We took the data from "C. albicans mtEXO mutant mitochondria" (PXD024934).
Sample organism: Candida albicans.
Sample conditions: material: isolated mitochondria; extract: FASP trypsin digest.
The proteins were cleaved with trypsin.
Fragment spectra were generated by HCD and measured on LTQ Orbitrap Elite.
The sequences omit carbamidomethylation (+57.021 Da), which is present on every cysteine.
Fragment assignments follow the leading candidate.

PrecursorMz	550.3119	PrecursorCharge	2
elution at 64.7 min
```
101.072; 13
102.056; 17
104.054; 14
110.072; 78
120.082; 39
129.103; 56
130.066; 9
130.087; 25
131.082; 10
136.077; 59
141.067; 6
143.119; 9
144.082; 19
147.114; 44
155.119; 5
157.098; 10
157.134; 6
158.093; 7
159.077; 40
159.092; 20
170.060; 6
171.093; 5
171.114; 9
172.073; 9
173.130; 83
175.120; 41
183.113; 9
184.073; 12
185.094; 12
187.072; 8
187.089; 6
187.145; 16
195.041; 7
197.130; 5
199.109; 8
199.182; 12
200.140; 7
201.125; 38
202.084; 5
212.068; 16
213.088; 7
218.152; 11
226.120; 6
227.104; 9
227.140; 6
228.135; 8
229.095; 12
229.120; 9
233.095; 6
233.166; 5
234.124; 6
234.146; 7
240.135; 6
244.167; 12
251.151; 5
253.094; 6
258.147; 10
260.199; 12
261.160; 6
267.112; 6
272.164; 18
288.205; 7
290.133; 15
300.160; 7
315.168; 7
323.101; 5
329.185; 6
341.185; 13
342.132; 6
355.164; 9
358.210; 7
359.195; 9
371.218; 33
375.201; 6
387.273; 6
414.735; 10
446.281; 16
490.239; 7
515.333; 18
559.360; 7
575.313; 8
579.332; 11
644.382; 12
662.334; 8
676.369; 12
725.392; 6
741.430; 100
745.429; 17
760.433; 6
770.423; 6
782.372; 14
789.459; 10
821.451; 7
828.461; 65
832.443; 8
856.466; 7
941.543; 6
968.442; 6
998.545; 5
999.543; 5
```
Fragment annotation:
175.120 y1
288.205 y2
387.273 y3
515.333 y4
644.382 y5
741.430 y6
371.218 y6^2+
828.461 y7
414.735 y7^2+
941.543 y8
159.077 b2
272.164 b3
359.195 b4
158.093 y1-17
141.067 b2-18
341.185 b4-18
131.082 a2
244.167 a3
240.135 int. GLS-18
258.147 int. GLS
355.164 int. PEQ
101.072 imm. Q
102.056 imm. E
Sequences that fit:
1. TGLSPEQVIR, near certain, 99%
From protein: Aspartate transaminase (AAT1, A0A1D8PHC9) | Protein positions: 390-399 | Protein's organism: Candida albicans